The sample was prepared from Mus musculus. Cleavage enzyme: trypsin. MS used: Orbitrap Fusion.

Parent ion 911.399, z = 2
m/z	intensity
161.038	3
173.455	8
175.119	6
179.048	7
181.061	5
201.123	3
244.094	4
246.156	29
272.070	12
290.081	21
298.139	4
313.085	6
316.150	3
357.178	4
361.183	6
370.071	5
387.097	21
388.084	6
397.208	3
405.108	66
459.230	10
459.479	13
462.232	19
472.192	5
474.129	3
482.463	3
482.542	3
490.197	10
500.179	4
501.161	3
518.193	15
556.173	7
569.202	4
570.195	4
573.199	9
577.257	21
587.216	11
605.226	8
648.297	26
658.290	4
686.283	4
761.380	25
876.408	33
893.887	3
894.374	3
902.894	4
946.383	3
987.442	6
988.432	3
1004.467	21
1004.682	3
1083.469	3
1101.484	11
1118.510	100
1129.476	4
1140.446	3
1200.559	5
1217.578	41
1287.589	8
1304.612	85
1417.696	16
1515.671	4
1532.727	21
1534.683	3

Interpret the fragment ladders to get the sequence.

The precursor, m/z 911.399 with charge state 2+, has neutral mass 1820.783 Da.

From a start of water plus a proton (19.018), the y ions read from the C-terminal end:
y1 175.119: +156.101 = R
y2 246.156: +71.037 = A
y3 361.183: +115.027 = D
y4 462.232: +101.049 = T
y5 577.257: +115.025 = D
y6 648.297: +71.040 = A
y7 761.380: +113.083 = L/I
y8 876.408: +115.028 = D
y9 1004.467: +128.059 = Q
y10 1118.510: +114.043 = N
y11 1217.578: +99.068 = V
y12 1304.612: +87.034 = S
y13 1417.696: +113.084 = L/I
y14 1532.727: +115.031 = D
Between the last y ion and the whole peptide (MH+): 289.06 = maybe C(+58.01) + Q; order not shown

b ions: N-terminus first, starting mass one proton (1.007):
b2 290.081: +289.074 = maybe C(+58.01) + Q; order not shown
b3 405.108: +115.027 = D
b4 518.193: +113.085 = L/I
b5 605.226: +87.033 = S

The steps fix <gap 289.074>DLSVNQDLADTDAR, where a mass stands for residues that they leave open. Each L may be isoleucine.

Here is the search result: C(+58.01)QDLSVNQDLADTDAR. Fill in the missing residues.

Gap 289.074 -> C(+58.01)Q (289.073)
Whole peptide: calculated 1820.785 Da, measured 1820.783.

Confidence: confident, 99%
Fragment annotation: 175.119 is y1 | 201.123 is int(LS) | 244.094 is int(QD) | 246.156 is y2 | 272.070 is b2-H2O | 290.081 is b2 | 298.139 is int(DLS-H2O) | 316.150 is int(DLS) | 357.178 is int(QDL) | 361.183 is y3 | 387.097 is b3-H2O | 388.084 is b3-NH3 | 405.108 is b3 | 462.232 is y4 | 490.197 is a4 | 500.179 is b4-H2O | 501.161 is b4-NH3 | 518.193 is b4 | 577.257 is y5 | 587.216 is b5-H2O | 605.226 is b5 | 648.297 is y6 | 686.283 is b6-H2O | 761.380 is y7 | 876.408 is y8 | 902.894 is parent-NH3++ | 987.442 is y9-NH3 | 1004.467 is y9 | 1101.484 is y10-NH3 | 1118.510 is y10 | 1200.559 is y11-NH3 | 1217.578 is y11 | 1287.589 is y12-NH3 | 1304.612 is y12 | 1417.696 is y13 | 1532.727 is y14